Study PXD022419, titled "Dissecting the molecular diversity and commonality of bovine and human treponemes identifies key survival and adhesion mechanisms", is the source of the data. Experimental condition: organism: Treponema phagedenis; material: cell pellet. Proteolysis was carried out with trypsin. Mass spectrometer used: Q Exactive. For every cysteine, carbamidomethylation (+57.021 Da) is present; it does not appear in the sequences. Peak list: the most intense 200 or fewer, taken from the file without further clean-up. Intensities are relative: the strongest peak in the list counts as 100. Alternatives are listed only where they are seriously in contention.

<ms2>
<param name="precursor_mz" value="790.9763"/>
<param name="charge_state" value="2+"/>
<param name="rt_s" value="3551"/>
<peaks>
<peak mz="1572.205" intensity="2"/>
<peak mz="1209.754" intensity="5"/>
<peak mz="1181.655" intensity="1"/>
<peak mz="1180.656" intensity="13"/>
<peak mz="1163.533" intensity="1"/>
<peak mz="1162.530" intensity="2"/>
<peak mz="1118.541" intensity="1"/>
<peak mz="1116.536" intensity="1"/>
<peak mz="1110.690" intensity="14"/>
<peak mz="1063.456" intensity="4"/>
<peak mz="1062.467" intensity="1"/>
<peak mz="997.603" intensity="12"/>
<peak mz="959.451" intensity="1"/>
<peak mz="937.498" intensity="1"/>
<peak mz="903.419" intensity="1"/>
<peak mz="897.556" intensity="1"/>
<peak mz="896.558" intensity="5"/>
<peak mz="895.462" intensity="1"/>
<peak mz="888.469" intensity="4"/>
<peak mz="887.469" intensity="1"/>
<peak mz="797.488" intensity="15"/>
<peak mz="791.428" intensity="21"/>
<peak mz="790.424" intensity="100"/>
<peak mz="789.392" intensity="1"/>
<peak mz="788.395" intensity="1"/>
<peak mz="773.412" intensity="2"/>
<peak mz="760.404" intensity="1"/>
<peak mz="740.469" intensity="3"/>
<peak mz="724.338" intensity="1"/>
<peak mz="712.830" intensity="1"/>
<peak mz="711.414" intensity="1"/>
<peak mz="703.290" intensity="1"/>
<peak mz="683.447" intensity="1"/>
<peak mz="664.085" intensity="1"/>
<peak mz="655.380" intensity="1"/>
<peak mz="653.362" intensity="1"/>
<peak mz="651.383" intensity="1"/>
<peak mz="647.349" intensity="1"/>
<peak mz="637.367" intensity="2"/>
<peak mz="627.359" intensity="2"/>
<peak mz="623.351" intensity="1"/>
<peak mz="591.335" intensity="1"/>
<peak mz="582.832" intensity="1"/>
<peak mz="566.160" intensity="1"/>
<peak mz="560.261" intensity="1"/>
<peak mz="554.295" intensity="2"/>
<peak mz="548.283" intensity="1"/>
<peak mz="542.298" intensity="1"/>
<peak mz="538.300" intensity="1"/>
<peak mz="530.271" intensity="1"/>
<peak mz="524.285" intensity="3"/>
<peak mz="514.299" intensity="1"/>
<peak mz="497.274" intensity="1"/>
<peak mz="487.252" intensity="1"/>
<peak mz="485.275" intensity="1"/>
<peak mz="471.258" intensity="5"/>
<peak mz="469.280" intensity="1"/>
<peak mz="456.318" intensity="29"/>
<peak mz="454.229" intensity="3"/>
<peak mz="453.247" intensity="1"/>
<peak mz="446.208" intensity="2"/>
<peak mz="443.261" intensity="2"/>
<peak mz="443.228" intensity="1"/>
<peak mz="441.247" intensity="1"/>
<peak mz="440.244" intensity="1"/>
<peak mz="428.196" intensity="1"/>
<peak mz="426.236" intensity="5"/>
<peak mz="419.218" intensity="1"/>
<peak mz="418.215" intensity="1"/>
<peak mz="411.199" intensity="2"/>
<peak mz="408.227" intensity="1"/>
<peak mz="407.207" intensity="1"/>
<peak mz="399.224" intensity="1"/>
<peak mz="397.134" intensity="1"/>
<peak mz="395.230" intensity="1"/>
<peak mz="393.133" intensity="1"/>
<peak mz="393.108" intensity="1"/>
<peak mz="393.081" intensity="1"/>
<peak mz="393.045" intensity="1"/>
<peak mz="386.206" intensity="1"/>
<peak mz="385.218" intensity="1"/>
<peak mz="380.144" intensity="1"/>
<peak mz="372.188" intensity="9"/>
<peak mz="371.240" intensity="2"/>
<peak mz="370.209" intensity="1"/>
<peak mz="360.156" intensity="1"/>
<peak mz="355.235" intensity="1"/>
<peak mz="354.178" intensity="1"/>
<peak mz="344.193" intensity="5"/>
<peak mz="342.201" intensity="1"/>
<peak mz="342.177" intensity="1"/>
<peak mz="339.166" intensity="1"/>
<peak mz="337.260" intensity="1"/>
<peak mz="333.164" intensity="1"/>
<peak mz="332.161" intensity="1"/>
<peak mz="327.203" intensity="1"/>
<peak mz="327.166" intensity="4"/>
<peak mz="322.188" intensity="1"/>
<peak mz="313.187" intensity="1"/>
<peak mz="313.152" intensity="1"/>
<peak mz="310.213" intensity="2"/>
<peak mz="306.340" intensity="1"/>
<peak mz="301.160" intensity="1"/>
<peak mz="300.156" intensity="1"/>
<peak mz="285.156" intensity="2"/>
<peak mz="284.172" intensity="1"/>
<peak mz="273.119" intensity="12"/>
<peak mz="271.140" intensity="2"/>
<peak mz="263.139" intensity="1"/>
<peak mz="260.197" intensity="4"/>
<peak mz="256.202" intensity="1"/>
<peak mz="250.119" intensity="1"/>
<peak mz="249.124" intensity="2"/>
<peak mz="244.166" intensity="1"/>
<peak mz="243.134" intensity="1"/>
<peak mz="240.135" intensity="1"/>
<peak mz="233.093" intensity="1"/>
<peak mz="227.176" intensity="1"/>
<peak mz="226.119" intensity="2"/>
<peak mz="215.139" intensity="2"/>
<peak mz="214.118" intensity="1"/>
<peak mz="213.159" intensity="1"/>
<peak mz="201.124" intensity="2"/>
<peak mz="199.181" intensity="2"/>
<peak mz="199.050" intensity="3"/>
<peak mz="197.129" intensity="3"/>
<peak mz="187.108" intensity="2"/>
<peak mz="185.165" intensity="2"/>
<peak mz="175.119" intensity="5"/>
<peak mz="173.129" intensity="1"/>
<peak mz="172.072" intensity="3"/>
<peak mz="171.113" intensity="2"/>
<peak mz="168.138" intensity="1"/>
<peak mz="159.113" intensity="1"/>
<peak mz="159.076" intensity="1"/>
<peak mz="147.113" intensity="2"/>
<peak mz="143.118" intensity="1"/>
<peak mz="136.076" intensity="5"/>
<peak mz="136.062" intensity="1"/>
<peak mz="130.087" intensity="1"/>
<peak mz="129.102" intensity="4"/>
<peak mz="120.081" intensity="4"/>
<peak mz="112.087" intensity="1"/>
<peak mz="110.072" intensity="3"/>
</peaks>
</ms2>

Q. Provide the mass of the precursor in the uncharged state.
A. Computed: 1579.938 Da. Method: (m/z − 1.00728) × 2.

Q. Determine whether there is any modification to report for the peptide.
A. No reportable modification.

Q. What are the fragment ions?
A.
mz,ion
147.113,y1 +K
260.197,y2 +I
456.318,y4 +PV
683.447,y7 +GGI
740.469,y8 +G
797.488,y9 +G
896.558,y10 +V
997.603,y11 +T
1110.690,y12 +I
1209.754,y13 +V
159.076,b2 +TG
273.119,b3 +N
372.188,b4 +V
471.258,b5 +V
129.102,y1-H2O
130.087,y1-NH3
354.178,b4-H2O
453.247,b5-H2O
454.229,b5-NH3
344.193,a4
443.261,a5
143.118,int GI-CO
171.113,int GI
172.072,int GN
173.129,int TV-CO
185.165,int VI-CO
197.129,int PV
201.124,int TV
213.159,int VI
214.118,int NV
215.139,int IT
271.140,int GNV
285.156,int GGGI
310.213,int IPV
313.187,int NVV
370.209,int GNVV
897.556,y10 13C

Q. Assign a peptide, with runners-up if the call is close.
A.
1. TGNVVITVGGGGIPVIK 99%

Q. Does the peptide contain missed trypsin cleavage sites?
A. Zero missed sites.

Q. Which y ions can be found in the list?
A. y1, y2, y4, y7, y8, y9, y10, y11, y12 and y13.

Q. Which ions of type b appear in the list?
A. b2, b3, b4 and b5.

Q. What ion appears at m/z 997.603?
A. The peak at m/z 997.603 is y11: the last 11 residues (TVGGGGIPVIK), charge 1+.